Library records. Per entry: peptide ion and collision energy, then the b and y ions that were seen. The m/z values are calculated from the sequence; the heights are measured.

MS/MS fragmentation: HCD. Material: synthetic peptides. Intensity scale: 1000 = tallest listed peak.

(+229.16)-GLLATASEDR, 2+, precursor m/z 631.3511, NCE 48
> mz: 175.119; y: 1000; assignment: y1
> mz: 287.192; y: 500; assignment: b1
> mz: 290.146; y: 300; assignment: y2
> mz: 400.276; y: 390; assignment: b2
> mz: 419.188; y: 20; assignment: y3
> mz: 506.221; y: 20; assignment: y4
> mz: 513.360; y: 290; assignment: b3
> mz: 577.258; y: 30; assignment: y5
> mz: 584.397; y: 180; assignment: b4
> mz: 678.305; y: 20; assignment: y6
> mz: 685.445; y: 80; assignment: b5
> mz: 749.342; y: 30; assignment: y7
> mz: 756.482; y: 20; assignment: b6
> mz: 862.427; y: 20; assignment: y8

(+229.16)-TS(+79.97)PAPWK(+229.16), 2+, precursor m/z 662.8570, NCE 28
> mz: 331.218; y: 140; assignment: b1
> mz: 376.276; y: 200; assignment: y1
> mz: 498.216; y: 610; assignment: b2
> mz: 562.355; y: 30; assignment: y2
> mz: 659.408; y: 710; assignment: y3
> mz: 666.306; y: 240; assignment: b4
> mz: 730.445; y: 60; assignment: y4
> mz: 827.498; y: 1000; assignment: y5
> mz: 949.438; y: 20; assignment: b6

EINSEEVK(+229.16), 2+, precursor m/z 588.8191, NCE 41
> mz: 243.134; y: 90; assignment: b2
> mz: 357.177; y: 40; assignment: b3
> mz: 376.276; y: 1000; assignment: y1
> mz: 475.344; y: 540; assignment: y2
> mz: 604.387; y: 460; assignment: y3
> mz: 733.429; y: 190; assignment: y4
> mz: 820.461; y: 170; assignment: y5
> mz: 934.504; y: 90; assignment: y6

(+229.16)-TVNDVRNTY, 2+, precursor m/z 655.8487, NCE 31
> mz: 331.218; y: 71; assignment: b1
> mz: 430.286; y: 36; assignment: b2
> mz: 457.766; y: 71; assignment: b6(2+)
> mz: 514.788; y: 36; assignment: b7(2+)
> mz: 544.329; y: 36; assignment: b3
> mz: 565.312; y: 36; assignment: b8(2+)
> mz: 652.341; y: 1000; assignment: y5
> mz: 659.356; y: 1000; assignment: b4
> mz: 758.425; y: 71; assignment: b5
> mz: 980.480; y: 36; assignment: y8

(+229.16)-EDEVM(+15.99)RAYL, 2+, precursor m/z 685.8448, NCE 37
> mz: 132.102; y: 60; assignment: y1
> mz: 295.165; y: 290; assignment: y2
> mz: 359.213; y: 340; assignment: b1
> mz: 366.202; y: 20; assignment: y3
> mz: 474.240; y: 1000; assignment: b2
> mz: 503.247; y: 160; assignment: b6(2+)
> mz: 522.303; y: 140; assignment: y4
> mz: 538.766; y: 50; assignment: b7(2+)
> mz: 603.282; y: 740; assignment: b3
> mz: 620.297; y: 120; assignment: b8(2+)
> mz: 702.351; y: 770; assignment: b4
> mz: 768.407; y: 30; assignment: y6
> mz: 849.386; y: 40; assignment: b5
> mz: 897.450; y: 60; assignment: y7
> mz: 1012.477; y: 30; assignment: y8

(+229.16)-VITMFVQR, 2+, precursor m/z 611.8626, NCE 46
> mz: 175.119; y: 870; assignment: y1
> mz: 303.178; y: 140; assignment: y2
> mz: 329.239; y: 690; assignment: b1
> mz: 402.246; y: 90; assignment: y3
> mz: 442.323; y: 450; assignment: b2
> mz: 543.370; y: 1000; assignment: b3
> mz: 549.314; y: 90; assignment: y4
> mz: 674.411; y: 650; assignment: b4
> mz: 680.355; y: 90; assignment: y5
> mz: 781.403; y: 110; assignment: y6
> mz: 821.479; y: 230; assignment: b5
> mz: 894.487; y: 130; assignment: y7
> mz: 920.548; y: 20; assignment: b6

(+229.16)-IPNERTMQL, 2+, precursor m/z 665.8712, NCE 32
> mz: 343.254; y: 833; assignment: b1
> mz: 420.250; y: 56; assignment: b5(2+)
> mz: 600.324; y: 167; assignment: b8(2+)
> mz: 648.350; y: 111; assignment: y5
> mz: 683.393; y: 56; assignment: b4
> mz: 988.488; y: 1000; assignment: y8

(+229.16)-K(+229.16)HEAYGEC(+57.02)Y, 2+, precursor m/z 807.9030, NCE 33
> mz: 182.081; y: 30; assignment: y1
> mz: 342.112; y: 310; assignment: y2
> mz: 462.787; y: 610; assignment: b4(2+)
> mz: 471.154; y: 20; assignment: y3
> mz: 528.176; y: 20; assignment: y4
> mz: 544.319; y: 600; assignment: b5(2+)
> mz: 572.829; y: 380; assignment: b6(2+)
> mz: 587.428; y: 200; assignment: b1
> mz: 637.351; y: 1000; assignment: b7(2+)
> mz: 691.239; y: 50; assignment: y5
> mz: 717.366; y: 460; assignment: b8(2+)
> mz: 724.487; y: 90; assignment: b2
> mz: 762.276; y: 20; assignment: y6
> mz: 853.530; y: 130; assignment: b3
> mz: 924.567; y: 110; assignment: b4
> mz: 1028.378; y: 70; assignment: y8
> mz: 1087.630; y: 50; assignment: b5
> mz: 1144.651; y: 40; assignment: b6
> mz: 1273.694; y: 90; assignment: b7

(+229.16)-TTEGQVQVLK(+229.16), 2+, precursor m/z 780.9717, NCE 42
> mz: 331.218; y: 490; assignment: b1
> mz: 376.276; y: 1000; assignment: y1
> mz: 432.266; y: 270; assignment: b2
> mz: 489.360; y: 640; assignment: y2
> mz: 561.308; y: 490; assignment: b3
> mz: 588.428; y: 340; assignment: y3
> mz: 618.330; y: 310; assignment: b4
> mz: 716.487; y: 280; assignment: y4
> mz: 746.388; y: 950; assignment: b5
> mz: 815.555; y: 170; assignment: y5
> mz: 845.457; y: 450; assignment: b6
> mz: 943.614; y: 30; assignment: y6
> mz: 973.515; y: 550; assignment: b7
> mz: 1000.635; y: 90; assignment: y7
> mz: 1072.584; y: 170; assignment: b8
> mz: 1129.678; y: 40; assignment: y8
> mz: 1185.668; y: 70; assignment: b9
> mz: 1230.725; y: 50; assignment: y9

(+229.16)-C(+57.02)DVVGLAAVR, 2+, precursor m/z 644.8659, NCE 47
> mz: 175.119; y: 930; assignment: y1
> mz: 274.187; y: 90; assignment: y2
> mz: 345.224; y: 80; assignment: y3
> mz: 390.201; y: 180; assignment: b1
> mz: 416.262; y: 80; assignment: y4
> mz: 505.228; y: 1000; assignment: b2
> mz: 529.346; y: 30; assignment: y5
> mz: 586.367; y: 110; assignment: y6
> mz: 604.296; y: 500; assignment: b3
> mz: 685.436; y: 80; assignment: y7
> mz: 703.365; y: 180; assignment: b4
> mz: 760.386; y: 710; assignment: b5
> mz: 784.504; y: 250; assignment: y8
> mz: 873.470; y: 190; assignment: b6
> mz: 899.531; y: 50; assignment: y9
> mz: 944.507; y: 80; assignment: b7
> mz: 1015.544; y: 20; assignment: b8

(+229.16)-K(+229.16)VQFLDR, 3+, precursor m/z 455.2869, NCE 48
> mz: 175.119; y: 1000; assignment: y1
> mz: 290.146; y: 50; assignment: y2
> mz: 294.218; y: 190; assignment: b1(2+)
> mz: 343.752; y: 160; assignment: b2(2+)
> mz: 389.216; y: 20; assignment: y6(2+)
> mz: 403.230; y: 40; assignment: y3
> mz: 407.781; y: 230; assignment: b3(2+)
> mz: 481.315; y: 20; assignment: b4(2+)
> mz: 550.298; y: 50; assignment: y4
> mz: 587.428; y: 30; assignment: b1
> mz: 678.357; y: 20; assignment: y5
> mz: 686.497; y: 10; assignment: b2
> mz: 777.425; y: 30; assignment: y6

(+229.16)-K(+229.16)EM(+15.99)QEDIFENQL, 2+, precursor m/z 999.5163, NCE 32
> mz: 132.102; y: 11; assignment: y1
> mz: 260.160; y: 98; assignment: y2
> mz: 374.203; y: 120; assignment: y3
> mz: 503.246; y: 22; assignment: y4
> mz: 587.428; y: 141; assignment: b1
> mz: 618.321; y: 1000; assignment: b6(2+)
> mz: 650.314; y: 22; assignment: y5
> mz: 674.863; y: 435; assignment: b7(2+)
> mz: 748.397; y: 272; assignment: b8(2+)
> mz: 812.918; y: 283; assignment: b9(2+)
> mz: 863.506; y: 33; assignment: b3
> mz: 869.940; y: 217; assignment: b10(2+)
> mz: 933.969; y: 87; assignment: b11(2+)
> mz: 1120.607; y: 22; assignment: b5
> mz: 1235.634; y: 130; assignment: b6
> mz: 1348.718; y: 65; assignment: b7

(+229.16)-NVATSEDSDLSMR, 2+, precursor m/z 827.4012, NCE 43
> mz: 175.119; y: 580; assignment: y1
> mz: 306.159; y: 110; assignment: y2
> mz: 344.213; y: 1000; assignment: b1
> mz: 393.191; y: 130; assignment: y3
> mz: 443.282; y: 440; assignment: b2
> mz: 506.276; y: 950; assignment: y4
> mz: 514.319; y: 380; assignment: b3
> mz: 615.366; y: 190; assignment: b4
> mz: 621.302; y: 30; assignment: y5
> mz: 702.398; y: 100; assignment: b5
> mz: 708.334; y: 430; assignment: y6
> mz: 823.361; y: 70; assignment: y7
> mz: 831.441; y: 70; assignment: b6
> mz: 946.468; y: 100; assignment: b7
> mz: 952.404; y: 10; assignment: y8
> mz: 1033.500; y: 10; assignment: b8
> mz: 1039.436; y: 60; assignment: y9
> mz: 1140.484; y: 60; assignment: y10
> mz: 1148.527; y: 160; assignment: b9
> mz: 1211.521; y: 80; assignment: y11
> mz: 1310.589; y: 20; assignment: y12
> mz: 1479.683; y: 20; assignment: b12

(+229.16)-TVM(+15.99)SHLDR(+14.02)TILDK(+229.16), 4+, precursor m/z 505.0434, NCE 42
> mz: 246.155; y: 20; assignment: y2(2+)
> mz: 331.218; y: 470; assignment: b1
> mz: 376.276; y: 920; assignment: y1
> mz: 400.552; y: 40; assignment: b8(3+)
> mz: 401.210; y: 60; assignment: b5(2+)
> mz: 430.286; y: 770; assignment: b2
> mz: 451.940; y: 160; assignment: y9(3+)
> mz: 491.303; y: 710; assignment: y2
> mz: 494.821; y: 300; assignment: y6(2+)
> mz: 552.335; y: 420; assignment: y7(2+)
> mz: 577.322; y: 190; assignment: b3
> mz: 604.387; y: 450; assignment: y3
> mz: 608.877; y: 1000; assignment: y8(2+)
> mz: 664.354; y: 90; assignment: b4
> mz: 677.406; y: 190; assignment: y9(2+)
> mz: 717.471; y: 100; assignment: y4
> mz: 720.922; y: 110; assignment: y10(2+)
> mz: 818.518; y: 100; assignment: y5